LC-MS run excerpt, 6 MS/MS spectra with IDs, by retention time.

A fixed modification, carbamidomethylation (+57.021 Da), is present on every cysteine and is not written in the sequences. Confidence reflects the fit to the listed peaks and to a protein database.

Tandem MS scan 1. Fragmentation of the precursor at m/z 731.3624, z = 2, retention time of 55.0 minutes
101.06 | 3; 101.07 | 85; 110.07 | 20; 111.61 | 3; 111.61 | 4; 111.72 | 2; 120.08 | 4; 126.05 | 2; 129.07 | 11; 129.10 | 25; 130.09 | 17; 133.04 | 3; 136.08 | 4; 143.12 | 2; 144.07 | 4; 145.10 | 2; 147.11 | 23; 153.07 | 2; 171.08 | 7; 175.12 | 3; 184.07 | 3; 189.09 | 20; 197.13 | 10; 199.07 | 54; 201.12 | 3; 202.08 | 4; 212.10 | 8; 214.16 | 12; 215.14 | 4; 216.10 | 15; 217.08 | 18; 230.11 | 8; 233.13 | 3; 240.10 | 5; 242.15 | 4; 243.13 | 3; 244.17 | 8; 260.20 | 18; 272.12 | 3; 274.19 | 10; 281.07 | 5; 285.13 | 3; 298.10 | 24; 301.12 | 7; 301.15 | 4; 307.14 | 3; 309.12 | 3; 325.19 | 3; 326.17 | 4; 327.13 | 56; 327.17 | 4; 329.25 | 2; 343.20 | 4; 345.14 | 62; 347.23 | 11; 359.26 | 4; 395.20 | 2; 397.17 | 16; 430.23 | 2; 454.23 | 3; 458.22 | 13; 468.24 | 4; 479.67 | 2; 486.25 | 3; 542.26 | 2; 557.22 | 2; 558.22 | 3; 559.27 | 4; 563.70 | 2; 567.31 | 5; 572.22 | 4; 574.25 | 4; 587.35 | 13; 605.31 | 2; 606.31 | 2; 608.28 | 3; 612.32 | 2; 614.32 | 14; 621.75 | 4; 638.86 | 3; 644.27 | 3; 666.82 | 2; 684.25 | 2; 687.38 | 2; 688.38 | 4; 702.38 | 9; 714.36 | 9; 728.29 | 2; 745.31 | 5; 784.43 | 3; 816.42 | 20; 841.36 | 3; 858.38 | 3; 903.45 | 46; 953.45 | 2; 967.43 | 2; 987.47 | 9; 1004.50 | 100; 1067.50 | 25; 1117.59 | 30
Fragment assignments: 101.07 imm Q, 129.10 y1-H2O, 130.09 y1-NH3, 147.11 y1, 184.07 int SN-H2O, 189.09 a2, 197.13 int IT-H2O, 199.07 b2-H2O, 202.08 int SN, 212.10 int TQ-H2O, 214.16 int QI-CO, 215.14 int IT, 217.08 b2, 230.11 int TQ, 242.15 int QI, 260.20 y2, 325.19 int TQI-H2O, 327.13 b3-H2O, 343.20 int TQI, 345.14 b3, 359.26 y3, 430.23 a4, 458.22 b4, 559.27 b5, 587.35 y5, 614.32 y11-H2O++, 702.38 y6, 816.42 y7, 903.45 y8, 987.47 y9-NH3, 1004.50 y9, 1117.59 y10
Top hit: DTQITSNDNNVIK (99%)
Precursor error: -0.3 ppm
Cleavages seen: 10 of 12
Protein: Phosphoribosylformylglycinamidine synthase (NEMVEDRAFT_v1g79992, A7RFF5)
Protein's organism: Nematostella vectensis

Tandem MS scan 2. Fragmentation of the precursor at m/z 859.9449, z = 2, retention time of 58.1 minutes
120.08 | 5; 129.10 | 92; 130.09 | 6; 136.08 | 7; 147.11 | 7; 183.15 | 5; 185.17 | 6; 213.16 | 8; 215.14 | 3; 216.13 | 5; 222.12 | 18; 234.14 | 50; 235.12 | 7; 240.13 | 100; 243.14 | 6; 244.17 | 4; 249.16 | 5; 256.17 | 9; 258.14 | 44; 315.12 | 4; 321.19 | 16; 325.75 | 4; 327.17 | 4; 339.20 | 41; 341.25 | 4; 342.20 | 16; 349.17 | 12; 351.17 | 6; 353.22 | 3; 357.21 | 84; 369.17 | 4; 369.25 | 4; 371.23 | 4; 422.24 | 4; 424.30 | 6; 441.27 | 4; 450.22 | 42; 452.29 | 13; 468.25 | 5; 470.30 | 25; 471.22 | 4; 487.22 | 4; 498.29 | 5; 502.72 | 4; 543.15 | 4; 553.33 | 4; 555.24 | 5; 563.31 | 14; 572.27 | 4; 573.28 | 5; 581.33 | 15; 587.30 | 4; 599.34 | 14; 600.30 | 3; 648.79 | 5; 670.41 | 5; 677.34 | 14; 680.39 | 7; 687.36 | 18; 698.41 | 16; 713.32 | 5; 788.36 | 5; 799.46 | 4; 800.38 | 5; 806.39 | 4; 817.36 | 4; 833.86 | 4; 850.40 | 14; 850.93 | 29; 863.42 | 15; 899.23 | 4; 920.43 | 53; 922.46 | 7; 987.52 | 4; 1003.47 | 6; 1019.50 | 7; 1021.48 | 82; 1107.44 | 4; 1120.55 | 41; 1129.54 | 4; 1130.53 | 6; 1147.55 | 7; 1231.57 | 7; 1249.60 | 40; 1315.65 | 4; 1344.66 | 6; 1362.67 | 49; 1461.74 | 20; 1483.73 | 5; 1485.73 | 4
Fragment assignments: 129.10 y1-H2O, 130.09 y1-NH3, 147.11 y1, 185.17 int VL-CO, 213.16 int VL, 215.14 int IT, 216.13 y2-H2O, 234.14 y2, 240.13 b2-H2O, 243.14 int LE, 258.14 b2, 339.20 b3-H2O, 341.25 int KVL, 342.20 int VLE, 349.17 y3, 357.21 b3, 441.27 int VLEV, 450.22 y4, 452.29 b4-H2O, 470.30 b4, 502.72 y10-NH3++, 581.33 b5-H2O, 599.34 b5, 670.41 a6, 677.34 y6, 680.39 b6-H2O, 698.41 b6, 799.46 b7, 806.39 y7, 850.93 prec-H2O++, 863.42 y8, 920.43 y9, 1003.47 y10-H2O, 1021.48 y10, 1120.55 y11, 1231.57 y12-H2O, 1249.60 y12, 1344.66 y13-H2O, 1362.67 y13, 1461.74 y14, 1485.73 b14
Top hit: EKVLEVTGGENITDSK (99%)
Precursor error: +1.1 ppm
Cleavages seen: 13 of 15
Protein: Class II aldolase/adducin N-terminal domain-containing protein (NEMVEDRAFT_v1g99928, A7S0I1)
Protein's organism: Nematostella vectensis

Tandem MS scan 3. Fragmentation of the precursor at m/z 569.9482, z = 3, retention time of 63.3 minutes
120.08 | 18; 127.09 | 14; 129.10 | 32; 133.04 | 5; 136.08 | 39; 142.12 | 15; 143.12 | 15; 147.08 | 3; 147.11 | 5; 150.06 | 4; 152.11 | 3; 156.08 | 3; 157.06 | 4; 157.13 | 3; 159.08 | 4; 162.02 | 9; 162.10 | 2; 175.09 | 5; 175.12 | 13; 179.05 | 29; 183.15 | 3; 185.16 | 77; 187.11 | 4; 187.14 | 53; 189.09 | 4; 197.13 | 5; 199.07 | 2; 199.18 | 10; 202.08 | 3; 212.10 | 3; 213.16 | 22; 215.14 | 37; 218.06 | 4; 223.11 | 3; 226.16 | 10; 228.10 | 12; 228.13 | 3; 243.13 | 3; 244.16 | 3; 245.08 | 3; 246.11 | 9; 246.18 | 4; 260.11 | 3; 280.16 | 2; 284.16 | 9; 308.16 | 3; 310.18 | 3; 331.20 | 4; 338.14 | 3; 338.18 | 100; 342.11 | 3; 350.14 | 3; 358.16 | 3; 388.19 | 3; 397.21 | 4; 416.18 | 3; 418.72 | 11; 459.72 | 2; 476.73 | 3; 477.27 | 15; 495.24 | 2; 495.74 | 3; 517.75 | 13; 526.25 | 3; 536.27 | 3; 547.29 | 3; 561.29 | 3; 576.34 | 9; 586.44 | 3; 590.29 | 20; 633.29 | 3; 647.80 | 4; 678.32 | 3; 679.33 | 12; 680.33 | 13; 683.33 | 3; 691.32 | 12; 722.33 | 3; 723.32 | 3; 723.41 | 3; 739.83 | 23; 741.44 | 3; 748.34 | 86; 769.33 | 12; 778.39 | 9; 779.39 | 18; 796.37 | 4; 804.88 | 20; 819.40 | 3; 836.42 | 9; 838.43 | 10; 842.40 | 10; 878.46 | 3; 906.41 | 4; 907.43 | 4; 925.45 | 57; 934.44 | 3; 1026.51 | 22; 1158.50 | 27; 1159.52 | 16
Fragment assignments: 136.08 imm Y, 175.12 y1, 185.16 a2, 213.16 b2, 310.18 b3-NH3, 338.18 y2, 358.16 int EDL, 416.18 int NSDV, 418.72 y6++, 590.29 y9++, 647.80 y10++, 691.32 y11++, 739.83 y12-NH3++, 748.34 y12++, 796.37 y13-NH3++, 804.88 y13++, 934.44 y7-NH3
Top hit: VINSDVEDLNRDYR (99%)
Precursor error: +0.2 ppm
Cleavages seen: 8 of 13
Protein: Mutator-like transposase domain-containing protein (NEMVEDRAFT_v1g245240, A7SH47)
Protein's organism: Nematostella vectensis

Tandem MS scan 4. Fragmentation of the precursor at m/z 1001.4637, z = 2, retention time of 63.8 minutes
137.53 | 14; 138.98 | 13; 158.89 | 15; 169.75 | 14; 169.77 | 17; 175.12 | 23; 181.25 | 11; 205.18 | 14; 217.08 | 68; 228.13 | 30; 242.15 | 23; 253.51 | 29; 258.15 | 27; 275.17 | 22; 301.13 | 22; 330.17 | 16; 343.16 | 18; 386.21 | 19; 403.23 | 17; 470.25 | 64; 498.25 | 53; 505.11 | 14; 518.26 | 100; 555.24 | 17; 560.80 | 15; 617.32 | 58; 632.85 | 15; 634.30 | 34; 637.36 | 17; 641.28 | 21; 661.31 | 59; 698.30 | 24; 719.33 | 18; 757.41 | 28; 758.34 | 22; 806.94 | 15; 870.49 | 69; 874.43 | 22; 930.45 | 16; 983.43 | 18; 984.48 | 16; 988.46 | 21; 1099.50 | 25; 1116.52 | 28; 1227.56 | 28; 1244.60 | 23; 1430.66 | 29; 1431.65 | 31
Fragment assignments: 217.08 b2, 228.13 int QV, 242.15 int LQ, 258.15 y2-NH3, 275.17 y2, 301.13 int NW, 330.17 b3, 343.16 int QVD, 386.21 y3-NH3, 403.23 y3, 518.26 y4, 555.24 b5-NH3, 617.32 y5, 758.34 b6, 874.43 y7, 988.46 y8, 1099.50 y9-NH3, 1116.52 y9, 1227.56 y10-NH3, 1244.60 y10, 1430.66 y11
Top hit: SELQNWQQNEQVDQQK (99%)
Precursor error: -3.0 ppm
Cleavages seen: 11 of 15
Protein: Doublecortin domain-containing protein (NEMVEDRAFT_v1g94939, A7RVP9)
Protein's organism: Nematostella vectensis

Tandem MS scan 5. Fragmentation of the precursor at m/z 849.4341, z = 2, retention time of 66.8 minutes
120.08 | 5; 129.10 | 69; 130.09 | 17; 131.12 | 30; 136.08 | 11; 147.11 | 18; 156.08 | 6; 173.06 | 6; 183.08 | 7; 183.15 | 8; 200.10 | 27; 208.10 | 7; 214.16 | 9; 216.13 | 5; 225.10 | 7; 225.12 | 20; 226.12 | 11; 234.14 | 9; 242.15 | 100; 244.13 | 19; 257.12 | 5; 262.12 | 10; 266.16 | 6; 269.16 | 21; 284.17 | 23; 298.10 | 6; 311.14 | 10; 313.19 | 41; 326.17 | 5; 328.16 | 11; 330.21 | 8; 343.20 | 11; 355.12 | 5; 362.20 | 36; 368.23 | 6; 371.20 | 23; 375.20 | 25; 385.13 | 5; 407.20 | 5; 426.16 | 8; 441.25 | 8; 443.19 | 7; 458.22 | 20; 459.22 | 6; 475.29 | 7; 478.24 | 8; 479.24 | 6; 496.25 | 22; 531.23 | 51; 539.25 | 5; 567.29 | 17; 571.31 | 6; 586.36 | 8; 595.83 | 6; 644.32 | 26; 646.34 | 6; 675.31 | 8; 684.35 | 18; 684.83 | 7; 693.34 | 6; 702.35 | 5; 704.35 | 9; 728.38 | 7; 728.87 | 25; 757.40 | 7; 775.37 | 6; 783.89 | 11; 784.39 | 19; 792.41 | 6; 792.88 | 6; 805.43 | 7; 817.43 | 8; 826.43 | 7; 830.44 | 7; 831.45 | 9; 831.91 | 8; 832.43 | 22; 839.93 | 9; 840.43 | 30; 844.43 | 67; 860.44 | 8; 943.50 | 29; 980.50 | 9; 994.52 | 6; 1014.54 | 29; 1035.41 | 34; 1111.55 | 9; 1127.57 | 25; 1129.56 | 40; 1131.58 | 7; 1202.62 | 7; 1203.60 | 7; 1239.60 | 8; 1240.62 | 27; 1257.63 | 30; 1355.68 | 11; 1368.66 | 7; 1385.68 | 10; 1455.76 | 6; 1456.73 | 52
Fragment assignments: 129.10 y1-H2O, 130.09 y1-NH3, 147.11 y1, 200.10 int QA, 214.16 a2, 216.13 y2-H2O, 225.10 int HS, 225.12 b2-NH3, 234.14 y2, 242.15 b2, 257.12 int QQ, 298.10 int CH, 313.19 b3, 328.16 int QAQ, 371.20 y3, 385.13 int CHS, 441.25 b4, 443.19 int AQQD, 531.23 y4, 644.32 y5, 684.35 y12-H2O++, 684.83 y12-NH3++, 693.34 y12++, 728.87 y13++, 757.40 y6, 783.89 y14-H2O++, 784.39 y14-NH3++, 792.88 y14++, 826.43 y7-H2O, 840.43 prec-H2O++, 844.43 y7, 943.50 y8, 1014.54 y9, 1111.55 y10-H2O, 1129.56 y10, 1239.60 y11-H2O, 1240.62 y11-NH3, 1257.63 y11, 1368.66 y12-NH3, 1385.68 y12, 1456.73 y13
Top hit: IQAQQDAVSLICHSK (99%)
Precursor error: -1.8 ppm
Cleavages seen: 14 of 14
Protein: 26S proteasome non-ATPase regulatory subunit 4 (NEMVEDRAFT_v1g236108, A7SYY2)
Protein's organism: Nematostella vectensis

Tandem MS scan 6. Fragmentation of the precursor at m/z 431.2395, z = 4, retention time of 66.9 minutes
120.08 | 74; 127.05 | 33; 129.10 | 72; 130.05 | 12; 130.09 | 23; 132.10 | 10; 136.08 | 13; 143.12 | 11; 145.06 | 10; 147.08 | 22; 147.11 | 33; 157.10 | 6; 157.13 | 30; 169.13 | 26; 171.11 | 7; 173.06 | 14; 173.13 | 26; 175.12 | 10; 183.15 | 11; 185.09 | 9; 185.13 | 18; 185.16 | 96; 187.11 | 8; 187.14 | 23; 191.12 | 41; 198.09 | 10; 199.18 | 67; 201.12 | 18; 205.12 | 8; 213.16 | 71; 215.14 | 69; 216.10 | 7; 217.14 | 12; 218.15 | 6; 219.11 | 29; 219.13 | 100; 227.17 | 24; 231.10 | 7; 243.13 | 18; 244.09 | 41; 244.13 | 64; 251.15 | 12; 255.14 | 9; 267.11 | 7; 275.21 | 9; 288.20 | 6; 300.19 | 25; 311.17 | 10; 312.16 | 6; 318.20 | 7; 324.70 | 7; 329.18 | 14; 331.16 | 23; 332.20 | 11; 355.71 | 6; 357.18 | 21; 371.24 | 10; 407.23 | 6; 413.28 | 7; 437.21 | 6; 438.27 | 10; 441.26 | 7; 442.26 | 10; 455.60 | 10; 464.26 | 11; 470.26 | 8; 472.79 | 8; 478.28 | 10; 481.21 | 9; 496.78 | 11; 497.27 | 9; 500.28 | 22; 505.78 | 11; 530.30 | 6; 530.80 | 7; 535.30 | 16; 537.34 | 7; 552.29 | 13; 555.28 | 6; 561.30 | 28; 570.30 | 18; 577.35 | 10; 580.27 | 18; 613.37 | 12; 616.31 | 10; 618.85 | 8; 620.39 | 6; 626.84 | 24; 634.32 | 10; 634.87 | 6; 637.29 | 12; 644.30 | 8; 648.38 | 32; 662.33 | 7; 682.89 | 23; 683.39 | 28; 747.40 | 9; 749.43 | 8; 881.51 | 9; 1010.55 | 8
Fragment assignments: 129.10 y1-H2O, 130.09 y1-NH3, 136.08 imm Y, 145.06 a2, 147.11 y1, 173.06 b2, 216.10 a3, 244.09 b3, 275.21 y2, 329.18 a4, 357.18 b4, 438.27 y3, 441.26 y7++, 442.26 a5, 470.26 b5, 496.78 y8-H2O++, 497.27 y8-NH3++, 505.78 y8++, 537.34 y4, 561.30 y9-H2O++, 570.30 y9++, 626.84 y10++, 881.51 y7, 1010.55 y8
Top hit: GDALILEETDKVYKK (99%)
Precursor error: +2.4 ppm
Cleavages seen: 11 of 14
Protein: Peptidase M24 domain-containing protein (NEMVEDRAFT_v1g171629, A7SKM1)
Protein's organism: Nematostella vectensis

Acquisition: Organism of origin: Nematostella vectensis. Protease used: trypsin. The fragmentation method was HCD, and the measurements were made on Q Exactive.